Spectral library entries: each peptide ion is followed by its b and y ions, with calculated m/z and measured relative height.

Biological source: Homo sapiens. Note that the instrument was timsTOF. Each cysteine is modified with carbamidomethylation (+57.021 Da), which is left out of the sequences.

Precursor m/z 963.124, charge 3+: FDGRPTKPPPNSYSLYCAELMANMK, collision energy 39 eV
[392.196,49](y3)  [463.233,45](y4)  [476.225,30](b4)  [547.293,52](b10++)
[594.274,100](y5)  [729.362,60](b13++)  [802.421,62](b7)  [829.420,41](b15++)
[836.400,44](y7)  [910.952,51](b16++)  [990.967,54](b17++)  [994.949,35](y17++)
[1067.468,33](y9)  [1091.007,51](b19++)  [1147.549,81](b20++)  [1230.532,56](y10)
[1305.609,29](b23++)

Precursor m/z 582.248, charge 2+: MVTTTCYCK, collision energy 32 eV
[307.143,77](y2)  [332.164,40](b3)  [470.207,100](y3)  [630.237,16](y4)
[731.285,63](y5)  [832.333,78](y6)  [933.380,69](y7)  [1032.449,60](y8)

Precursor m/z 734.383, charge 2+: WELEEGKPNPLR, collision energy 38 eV
[316.129,100](b2)  [596.352,37](y5)  [781.468,64](y7)  [872.415,29](b7)
[910.510,24](y8)  [1039.553,56](y9)

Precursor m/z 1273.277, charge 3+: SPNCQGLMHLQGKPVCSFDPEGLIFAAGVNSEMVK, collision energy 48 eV
[587.224,32](b5)  [726.348,57](b13++)  [888.370,32](b8)  [934.466,14](y9)
[1005.503,34](y10)  [1078.987,41](b19++)  [1152.572,33](y11)  [1184.072,32](y22++)
[1333.630,100](b24++)

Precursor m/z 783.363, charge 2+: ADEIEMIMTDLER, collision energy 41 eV
[316.114,57](b3)  [417.246,43](y3)  [532.273,37](y4)  [558.241,59](b5)
[633.320,54](y5)  [689.281,20](b6)  [764.361,100](y6)  [802.365,35](b7)
[877.445,33](y7)  [1008.485,58](y8)  [1137.528,57](y9)  [1250.612,8](y10)

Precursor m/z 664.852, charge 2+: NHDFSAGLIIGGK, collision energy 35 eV
[204.134,100](y2)  [252.109,45](b2)  [261.156,51](y3)  [367.136,66](b3)
[374.240,70](y4)  [487.324,47](y5)  [601.237,39](b5)  [657.429,36](y7)
[672.274,37](b6)  [728.466,54](y8)  [729.295,31](b7)  [815.499,7](y9)
[842.379,75](b8)  [955.463,13](b9)  [962.567,34](y10)  [1077.594,50](y11)
[1182.590,32](b12)

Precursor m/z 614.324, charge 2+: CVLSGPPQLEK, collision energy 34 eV
[260.106,33](b2)  [373.190,55](b3)  [389.239,12](y3)  [614.351,100](y5)
[711.404,54](y6)  [768.425,30](y7)  [855.457,6](y8)  [968.541,57](y9)
[1067.609,32](y10)

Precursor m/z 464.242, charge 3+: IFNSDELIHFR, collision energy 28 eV
[230.127,64](y3++)  [322.187,65](y2)  [407.732,67](y6++)  [459.246,100](y3)
[508.762,74](y8++)  [565.783,87](y9++)  [572.330,71](y4)  [685.414,25](y5)
[814.457,33](y6)  [929.484,14](y7)  [1016.516,29](y8)  [1130.559,17](y9)

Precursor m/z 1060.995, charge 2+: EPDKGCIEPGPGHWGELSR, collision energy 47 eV
[561.299,65](y5)  [747.378,25](y6)  [929.403,100](b8)  [1026.456,76](b9)
[1038.512,69](y9)  [1192.586,21](y11)

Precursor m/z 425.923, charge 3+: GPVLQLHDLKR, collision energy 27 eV
[334.696,76](y5++)  [416.298,39](y3)  [495.293,61](b5)  [511.809,96](y8++)
[531.325,100](y4)  [561.343,81](y9++)  [668.384,38](y5)  [781.468,39](y6)
[909.526,49](y7)